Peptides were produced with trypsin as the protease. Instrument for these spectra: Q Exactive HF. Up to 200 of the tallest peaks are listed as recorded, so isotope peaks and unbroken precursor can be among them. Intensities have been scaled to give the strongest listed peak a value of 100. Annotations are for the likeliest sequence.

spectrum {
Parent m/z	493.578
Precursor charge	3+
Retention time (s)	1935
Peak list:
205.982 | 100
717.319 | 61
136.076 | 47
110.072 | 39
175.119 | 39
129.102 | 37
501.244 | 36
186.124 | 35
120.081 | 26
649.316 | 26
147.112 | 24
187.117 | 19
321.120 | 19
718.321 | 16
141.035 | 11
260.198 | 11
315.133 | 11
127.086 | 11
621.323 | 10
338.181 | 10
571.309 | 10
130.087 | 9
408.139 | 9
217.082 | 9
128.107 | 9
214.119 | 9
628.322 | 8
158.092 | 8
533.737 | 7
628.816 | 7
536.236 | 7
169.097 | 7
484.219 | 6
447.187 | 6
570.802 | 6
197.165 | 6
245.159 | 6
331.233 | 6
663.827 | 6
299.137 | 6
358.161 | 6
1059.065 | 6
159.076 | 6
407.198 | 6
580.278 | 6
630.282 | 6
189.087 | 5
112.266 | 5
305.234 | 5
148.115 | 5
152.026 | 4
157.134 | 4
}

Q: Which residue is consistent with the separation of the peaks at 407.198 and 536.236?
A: A residue mass of 129.043, that of glutamate (E), matches the observed gap of 129.038.

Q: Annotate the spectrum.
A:
  175.119 y1
  338.181 y2
  501.244 y3
  630.282 y4
  717.319 y5
  407.198 b3
  536.236 b4
  649.316 b5
  158.092 y1-17
  484.219 y3-17
  621.323 a5
  358.161 int. DEL
  408.139 int. YDE
  136.076 Y immonium
  718.321 y5 isotope

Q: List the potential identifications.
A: KYDELLSEYYR
Conf.: high, 99%

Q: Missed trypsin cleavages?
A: The sequence shows 1: after K1.

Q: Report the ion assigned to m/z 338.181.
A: The annotation at m/z 338.181 is y2, which stands for the last 2 residues (YR), charge 1+.

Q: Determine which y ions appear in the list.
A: y1, y2, y3, y4 and y5.